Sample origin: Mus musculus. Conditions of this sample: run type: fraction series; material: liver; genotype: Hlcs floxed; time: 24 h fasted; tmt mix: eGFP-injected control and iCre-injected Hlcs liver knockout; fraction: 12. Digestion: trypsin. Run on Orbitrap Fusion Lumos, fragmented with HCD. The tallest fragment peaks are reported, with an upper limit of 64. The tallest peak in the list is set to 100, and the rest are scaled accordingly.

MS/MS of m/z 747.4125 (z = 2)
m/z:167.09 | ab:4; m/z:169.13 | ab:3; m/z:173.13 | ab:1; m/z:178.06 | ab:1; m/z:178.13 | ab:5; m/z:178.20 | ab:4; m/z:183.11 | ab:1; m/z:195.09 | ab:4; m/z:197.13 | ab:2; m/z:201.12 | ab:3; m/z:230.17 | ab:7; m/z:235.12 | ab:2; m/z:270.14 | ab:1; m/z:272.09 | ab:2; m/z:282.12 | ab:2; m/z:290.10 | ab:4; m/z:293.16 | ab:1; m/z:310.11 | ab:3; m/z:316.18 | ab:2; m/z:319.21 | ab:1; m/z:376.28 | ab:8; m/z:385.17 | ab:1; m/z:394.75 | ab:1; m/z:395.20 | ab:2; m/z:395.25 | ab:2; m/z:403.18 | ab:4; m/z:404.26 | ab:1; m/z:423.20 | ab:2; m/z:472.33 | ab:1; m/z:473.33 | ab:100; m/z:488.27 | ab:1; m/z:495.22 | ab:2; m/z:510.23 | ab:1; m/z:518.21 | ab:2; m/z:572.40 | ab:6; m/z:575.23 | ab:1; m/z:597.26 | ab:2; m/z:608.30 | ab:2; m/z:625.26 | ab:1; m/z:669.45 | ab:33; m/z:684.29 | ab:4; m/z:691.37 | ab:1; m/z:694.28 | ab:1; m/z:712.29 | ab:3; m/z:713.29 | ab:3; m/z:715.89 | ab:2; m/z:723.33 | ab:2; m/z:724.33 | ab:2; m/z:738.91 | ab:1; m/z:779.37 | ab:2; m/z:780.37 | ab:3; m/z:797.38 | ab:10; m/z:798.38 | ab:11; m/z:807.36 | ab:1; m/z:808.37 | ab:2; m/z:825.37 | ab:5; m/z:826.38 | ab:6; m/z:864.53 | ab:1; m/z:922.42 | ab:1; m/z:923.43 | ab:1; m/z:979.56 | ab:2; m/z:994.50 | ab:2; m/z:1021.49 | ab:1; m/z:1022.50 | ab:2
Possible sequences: {"ISSDLDGHPVPK[+229.1629]": 0.99}
Chemical formula: C63[13C]4H109N16[15N]O21 | Precursor mass error: +1.1 ppm | Matched intensity: 70% | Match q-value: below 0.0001 | Protein: Transketolase (Tkt, P40142) | Taxon: Mus musculus | Precursor neutral mass: 1492.810 Da | Residues the ladder does not order: I1-S2, S3-D4, L5-H8
Marked peaks: 376.28: y(1)+ +K[+229.1629] | 473.33: y(2)+ +P | 572.40: y(3)+ +V | 669.45: y(4)+ +P | 201.12: b(2)+ +IS | 403.18: b(4)+ +SD | 825.37: b(8)+ | 922.42: b(9)+ +P | 1021.49: b(10)+ +V | 183.11: b(2)-H2O+ | 270.14: b(3)-H2O+ | 385.17: b(4)-H2O+ | 807.36: b(8)-H2O+ | 173.13: a(2)+ | 797.38: a(8)+ | 167.09: internal GH-CO | 169.13: internal PV-CO | 195.09: internal GH | 197.13: internal PV | 235.12: internal HP | 272.09: internal SSD-H2O | 290.10: internal SSD | 310.11: internal DGH | 423.20: internal LDGH | 230.17: cleaved tag